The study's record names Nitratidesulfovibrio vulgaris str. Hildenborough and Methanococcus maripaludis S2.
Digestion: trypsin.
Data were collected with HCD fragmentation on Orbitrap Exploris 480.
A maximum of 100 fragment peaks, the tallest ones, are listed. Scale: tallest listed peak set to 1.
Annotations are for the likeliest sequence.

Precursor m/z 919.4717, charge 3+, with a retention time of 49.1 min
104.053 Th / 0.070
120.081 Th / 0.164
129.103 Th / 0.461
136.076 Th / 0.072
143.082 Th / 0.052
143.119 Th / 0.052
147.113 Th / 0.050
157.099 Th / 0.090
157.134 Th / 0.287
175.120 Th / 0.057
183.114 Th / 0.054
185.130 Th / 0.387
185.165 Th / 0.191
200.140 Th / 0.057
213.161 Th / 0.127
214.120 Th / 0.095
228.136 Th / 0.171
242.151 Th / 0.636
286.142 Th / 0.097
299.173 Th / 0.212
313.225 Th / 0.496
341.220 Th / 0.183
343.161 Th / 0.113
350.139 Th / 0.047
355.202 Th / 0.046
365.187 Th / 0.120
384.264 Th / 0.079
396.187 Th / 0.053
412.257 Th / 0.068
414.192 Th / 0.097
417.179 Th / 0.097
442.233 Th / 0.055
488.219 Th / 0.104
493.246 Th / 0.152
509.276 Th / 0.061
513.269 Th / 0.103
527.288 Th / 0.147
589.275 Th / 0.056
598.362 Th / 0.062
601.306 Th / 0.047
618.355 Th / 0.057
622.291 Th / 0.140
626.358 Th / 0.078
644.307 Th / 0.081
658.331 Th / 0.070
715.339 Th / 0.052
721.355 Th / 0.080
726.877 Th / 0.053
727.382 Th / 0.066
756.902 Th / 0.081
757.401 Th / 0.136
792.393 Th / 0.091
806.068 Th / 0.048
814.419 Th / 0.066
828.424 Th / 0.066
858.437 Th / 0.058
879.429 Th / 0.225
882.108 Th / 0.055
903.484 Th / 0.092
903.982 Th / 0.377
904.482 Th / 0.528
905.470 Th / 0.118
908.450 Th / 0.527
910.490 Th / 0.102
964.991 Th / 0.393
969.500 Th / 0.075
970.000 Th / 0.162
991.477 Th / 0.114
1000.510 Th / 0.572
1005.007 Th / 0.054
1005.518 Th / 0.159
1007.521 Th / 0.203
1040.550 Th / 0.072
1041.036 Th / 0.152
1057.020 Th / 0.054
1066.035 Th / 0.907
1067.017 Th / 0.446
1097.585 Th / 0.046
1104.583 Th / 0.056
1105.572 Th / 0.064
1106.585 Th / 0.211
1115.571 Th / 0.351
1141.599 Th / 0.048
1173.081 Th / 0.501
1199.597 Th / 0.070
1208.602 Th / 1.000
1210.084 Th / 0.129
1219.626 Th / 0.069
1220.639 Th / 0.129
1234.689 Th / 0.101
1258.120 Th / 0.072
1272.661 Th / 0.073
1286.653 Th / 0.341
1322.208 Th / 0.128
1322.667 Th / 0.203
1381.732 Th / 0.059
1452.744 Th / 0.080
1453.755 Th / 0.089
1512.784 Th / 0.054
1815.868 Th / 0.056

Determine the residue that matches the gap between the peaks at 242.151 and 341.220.
Gap 99.069: valine (V), residue mass 99.068.

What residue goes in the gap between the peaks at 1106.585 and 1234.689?
gap=128.104; residue=lysine (K); residue mass=128.095

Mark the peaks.
1208.602 (y23++), 1066.035 (y20++), 242.151 (b3+), 1000.510 (y19++), 908.450 (y17++), 1173.081 (y22++), 313.225 (a4+), 129.103 (y1-H2O+), 964.991 (y18++), 185.130 (b2+), 1115.571 (y21++), 1286.653 (y25++), 157.134 (a2+), 879.429 (y9+), 299.173 (int. AGVA), 1106.585 (y11+), 1007.521 (y10+), 341.220 (b4+), 228.136 (int. AGV), 120.081 (imm F), 493.246 (y5+), 527.288 (b6+), 622.291 (y6+), 757.401 (b8+), 365.187 (y3+), 343.161 (int. GVAD), 1234.689 (y12+), 286.142 (int. VAD), 792.393 (y8+), 157.099 (int. GV), 756.902 (y14++), 721.355 (y7+), 384.264 (a5+), 626.358 (b7+), 1258.120 (y24++), 1199.597 (y23-H2O++), 104.053 (imm M), 412.257 (b5+), 814.419 (y15++), 828.424 (b9+), 598.362 (a7+), 509.276 (b6-H2O+), 1815.868 (y17+), 1057.020 (y20-H2O++), 1512.784 (y14+), 147.113 (y1+)

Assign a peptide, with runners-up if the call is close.
#1 IAGVADVMALGMDMFKVKSAVEGASMK (high)

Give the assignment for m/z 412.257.
You are looking at b5+ at m/z 412.257, which corresponds to the first 5 residues (IAGVA), charge 1+.

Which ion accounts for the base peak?
Ion: y23++. m/z: 1208.602. Corresponds to the last 23 residues (ADVMALGMDMFKVKSAVEGASMK), charge 2+.

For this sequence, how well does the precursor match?
Taking 919.4666 as the calculated m/z, the error equals +5.5 ppm.